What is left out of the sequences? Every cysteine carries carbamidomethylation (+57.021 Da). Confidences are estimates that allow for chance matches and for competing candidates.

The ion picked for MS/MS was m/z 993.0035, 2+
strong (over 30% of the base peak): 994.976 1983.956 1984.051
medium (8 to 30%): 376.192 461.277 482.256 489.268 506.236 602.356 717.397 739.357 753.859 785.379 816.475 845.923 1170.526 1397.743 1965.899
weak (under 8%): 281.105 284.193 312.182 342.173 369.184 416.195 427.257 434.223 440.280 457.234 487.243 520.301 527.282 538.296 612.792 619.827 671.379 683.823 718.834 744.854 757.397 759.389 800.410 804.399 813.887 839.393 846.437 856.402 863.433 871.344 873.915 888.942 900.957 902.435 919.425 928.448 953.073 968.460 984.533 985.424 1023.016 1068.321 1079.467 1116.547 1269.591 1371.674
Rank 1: LFDILNVENAASESTYAK - 90%
Modifications: none; Theoretical neutral mass: 1983.9789 Da; Precursor error: +6.8 ppm; Intensity explained: 18%; Bonds covered: 8 of 17
Interpreted peaks: 376.192 -> b3, 461.277 -> a4, 482.256 -> y4, 489.268 -> b4, 602.356 -> b5, 683.823 -> y13-NH3++, 785.379 -> y7, 839.393 -> y8-NH3, 856.402 -> y8, 1170.526 -> y11, 1269.591 -> y12

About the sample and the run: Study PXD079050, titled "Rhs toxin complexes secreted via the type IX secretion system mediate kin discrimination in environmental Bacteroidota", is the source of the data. Sample origin: Chryseobacterium nematophagum. The sample: material: culture supernatant (secreted proteins); time: overnight culture; extract: TCA precipitation. Enzyme used for proteolysis: trypsin. MS instrument: timsTOF HT.